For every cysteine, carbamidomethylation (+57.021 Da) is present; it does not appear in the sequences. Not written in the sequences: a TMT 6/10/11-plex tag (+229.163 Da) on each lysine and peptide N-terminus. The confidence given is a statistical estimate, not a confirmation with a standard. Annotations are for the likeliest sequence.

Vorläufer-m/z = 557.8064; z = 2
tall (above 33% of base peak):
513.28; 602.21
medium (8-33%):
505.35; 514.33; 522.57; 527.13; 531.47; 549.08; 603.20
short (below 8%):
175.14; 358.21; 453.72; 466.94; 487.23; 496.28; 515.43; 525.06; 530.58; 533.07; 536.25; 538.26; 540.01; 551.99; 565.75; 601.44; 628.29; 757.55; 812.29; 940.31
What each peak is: 175.14 y1, 358.21 b1, 487.23 b2, 513.28 y4, 514.33 y4 M+1, 549.08 p-H2O++, 602.21 b3, 603.20 b3 M+1, 628.29 y5, 812.29 b5, 940.31 b6
Sequences that fit:
  QEDPLQR: 0.98
Monoisotopic mass: 1113.5981 Da
Precursor error: +0.1 ppm
Intensity explained: 71%
Bonds covered: 5 of 6
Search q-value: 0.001
Taxon: Mus musculus
Order not fixed by the main ion series: P4-L5

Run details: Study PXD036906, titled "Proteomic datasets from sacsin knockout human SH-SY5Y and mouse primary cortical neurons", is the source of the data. The sample was prepared from Mus musculus. Enzymatic digestion was performed using trypsin. Fragmentation: CID. Fragment m/z values are accurate only to about 0.5.